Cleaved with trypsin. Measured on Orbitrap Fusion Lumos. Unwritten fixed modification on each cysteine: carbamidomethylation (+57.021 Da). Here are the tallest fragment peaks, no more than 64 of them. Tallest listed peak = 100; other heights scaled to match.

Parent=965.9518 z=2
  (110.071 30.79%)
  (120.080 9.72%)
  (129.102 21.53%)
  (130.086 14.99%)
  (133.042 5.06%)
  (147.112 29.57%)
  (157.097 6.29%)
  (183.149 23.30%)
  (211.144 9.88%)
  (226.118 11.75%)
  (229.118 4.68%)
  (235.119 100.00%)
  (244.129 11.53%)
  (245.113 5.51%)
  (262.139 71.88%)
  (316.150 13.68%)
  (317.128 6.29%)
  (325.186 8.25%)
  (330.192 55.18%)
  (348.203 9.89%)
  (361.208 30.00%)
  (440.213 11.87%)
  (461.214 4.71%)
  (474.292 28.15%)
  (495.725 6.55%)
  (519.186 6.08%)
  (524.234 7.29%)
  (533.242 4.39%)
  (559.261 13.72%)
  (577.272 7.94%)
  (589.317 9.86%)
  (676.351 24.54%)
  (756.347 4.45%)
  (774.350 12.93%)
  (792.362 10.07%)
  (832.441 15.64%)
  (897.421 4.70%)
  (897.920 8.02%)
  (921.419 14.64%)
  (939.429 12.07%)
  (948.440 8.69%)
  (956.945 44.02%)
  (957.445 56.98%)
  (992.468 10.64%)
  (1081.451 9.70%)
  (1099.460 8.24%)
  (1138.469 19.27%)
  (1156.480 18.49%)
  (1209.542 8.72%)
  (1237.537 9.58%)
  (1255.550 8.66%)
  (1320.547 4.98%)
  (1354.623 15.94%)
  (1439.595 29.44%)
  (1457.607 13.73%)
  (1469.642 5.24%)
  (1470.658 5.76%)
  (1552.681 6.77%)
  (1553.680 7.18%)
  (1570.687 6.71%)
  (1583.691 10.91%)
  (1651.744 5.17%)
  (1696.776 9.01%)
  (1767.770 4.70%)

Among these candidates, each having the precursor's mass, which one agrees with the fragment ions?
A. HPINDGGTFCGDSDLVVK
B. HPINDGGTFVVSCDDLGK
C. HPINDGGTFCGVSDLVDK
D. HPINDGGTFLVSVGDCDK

Selected: C, HPINDGGTFCGVSDLVDK.

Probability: 99%
What each peak is: 147.112 [y1], 262.139 [y2], 361.208 [y3], 474.292 [y4], 589.317 [y5], 676.351 [y6], 832.441 [y8], 992.468 [y9], 1354.623 [y13], 1469.642 [y14], 1583.691 [y15], 1696.776 [y16], 897.421 [y17++], 235.119 [b2], 348.203 [b3], 577.272 [b5], 792.362 [b8], 939.429 [b9], 1099.460 [b10], 1156.480 [b11], 1255.550 [b12], 1457.607 [b14], 1570.687 [b15], 129.102 [y1-H2O], 130.086 [y1-NH3], 244.129 [y2-H2O], 245.113 [y2-NH3], 330.192 [b3-H2O], 559.261 [b5-H2O], 774.350 [b8-H2O], 921.419 [b9-H2O], 461.214 [b9-H2O++], 1081.451 [b10-H2O], 1138.469 [b11-H2O], 1237.537 [b12-H2O], 1439.595 [b14-H2O], 1552.681 [b15-H2O], 1651.744 [b16-H2O], 1767.770 [b17-NH3], 956.945 [precursor-H2O++], 957.445 [precursor-NH3++], 157.097 [internal GV], 183.149 [internal PI-CO], 211.144 [internal PI], 229.118 [internal DL], 316.150 [internal SDL], 317.128 [internal CGV], 325.186 [internal PIN], 440.213 [internal PIND], 110.071 [immonium H], 120.080 [immonium F], 133.042 [immonium C(cam)], 897.920 [y17++ M+1], 1470.658 [y14 M+1], 1553.680 [b15-H2O M+1]